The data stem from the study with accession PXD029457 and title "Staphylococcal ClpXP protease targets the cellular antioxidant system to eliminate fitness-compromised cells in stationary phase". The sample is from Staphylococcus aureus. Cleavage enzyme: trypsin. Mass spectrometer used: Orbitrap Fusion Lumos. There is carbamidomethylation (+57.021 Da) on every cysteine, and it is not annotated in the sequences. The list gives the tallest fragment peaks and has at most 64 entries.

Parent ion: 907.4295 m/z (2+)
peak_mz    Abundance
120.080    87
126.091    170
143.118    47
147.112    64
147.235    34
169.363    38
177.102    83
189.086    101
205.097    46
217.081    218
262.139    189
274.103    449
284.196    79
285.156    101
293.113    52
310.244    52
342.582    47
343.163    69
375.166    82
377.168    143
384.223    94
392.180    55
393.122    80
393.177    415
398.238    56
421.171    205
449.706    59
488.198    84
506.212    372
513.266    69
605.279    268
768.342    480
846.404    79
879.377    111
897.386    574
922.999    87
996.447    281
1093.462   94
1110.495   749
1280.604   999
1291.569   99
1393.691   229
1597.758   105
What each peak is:
  147.11 y_1
  262.14 y_2
  377.17 y_3
  506.21 y_4
  605.28 y_5
  768.34 y_6
  897.39 y_7
  996.45 y_8
  1110.50 y_9
  1280.60 y_10
  1393.69 y_11
  1597.76 y_13
  217.08 b_2
  274.10 b_3
  421.17 b_4
  488.20 y_4-H2O
  879.38 y_7-H2O
  1093.46 y_9-NH3
  189.09 a_2
  393.18 a_4
  177.10 int. GF-CO
  205.10 int. GF
  284.20 int. IK[Acetyl]
  285.16 int. K[Acetyl]N
  293.11 int. EY
  343.16 int. NVE
  384.22 int. K[Acetyl]NV
  392.18 int. VEY
  398.24 int. IK[Acetyl]N
  513.27 int. K[Acetyl]NVE
  120.08 imm F
  126.09 imm K(ac)-NH3
  143.12 imm K(ac)
Interpretation: SEGFIK[Acetyl]NVEYVEDDK - probable, 90%
Theoretical neutral mass: 1812.8418 Da | Bond coverage: 13 of 14 | Precursor neutral mass: 1812.844 Da | Residues the ladder does not order: S1-E2